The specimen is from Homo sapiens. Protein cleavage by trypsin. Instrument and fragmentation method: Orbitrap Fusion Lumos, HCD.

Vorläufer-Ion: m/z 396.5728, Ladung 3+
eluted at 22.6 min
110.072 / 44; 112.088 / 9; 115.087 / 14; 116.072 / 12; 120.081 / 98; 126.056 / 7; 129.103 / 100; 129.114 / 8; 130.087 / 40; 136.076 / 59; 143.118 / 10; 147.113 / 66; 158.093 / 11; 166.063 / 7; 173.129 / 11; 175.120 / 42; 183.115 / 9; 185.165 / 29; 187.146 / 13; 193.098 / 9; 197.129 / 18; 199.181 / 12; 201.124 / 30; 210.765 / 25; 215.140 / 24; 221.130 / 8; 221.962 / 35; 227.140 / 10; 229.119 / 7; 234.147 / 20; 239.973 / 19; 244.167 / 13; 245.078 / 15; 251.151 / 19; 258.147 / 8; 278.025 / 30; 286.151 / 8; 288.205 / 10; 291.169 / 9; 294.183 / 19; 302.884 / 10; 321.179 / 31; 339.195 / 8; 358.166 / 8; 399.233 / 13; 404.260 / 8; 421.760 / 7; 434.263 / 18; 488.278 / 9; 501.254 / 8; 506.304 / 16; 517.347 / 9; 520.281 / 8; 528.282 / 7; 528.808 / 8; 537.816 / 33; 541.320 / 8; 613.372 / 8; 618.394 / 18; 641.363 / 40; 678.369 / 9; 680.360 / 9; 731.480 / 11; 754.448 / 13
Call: LERLEILSSK
Certainty: 99%
Chemical formula: C52H94N14O17 | Precursor mass error: +3.7 ppm | Bond coverage: 7 of 9 | Species: Homo sapiens | Neutral mass: 1186.697 Da | Stretches of unproven order: E2-R3, L4-E5
Fragment ions:
129.103 → y1-H2O
147.113 → y1
130.087 → y1-NH3
641.363 → b5
537.816 → y9(2+)
321.179 → y3
215.140 → a2
234.147 → y2
434.263 → y4
399.233 → b3
754.448 → b6
112.088 → immonium R-NH3
613.372 → a5
528.808 → y9-H2O(2+)
129.114 → immonium R
528.282 → int(ERLE)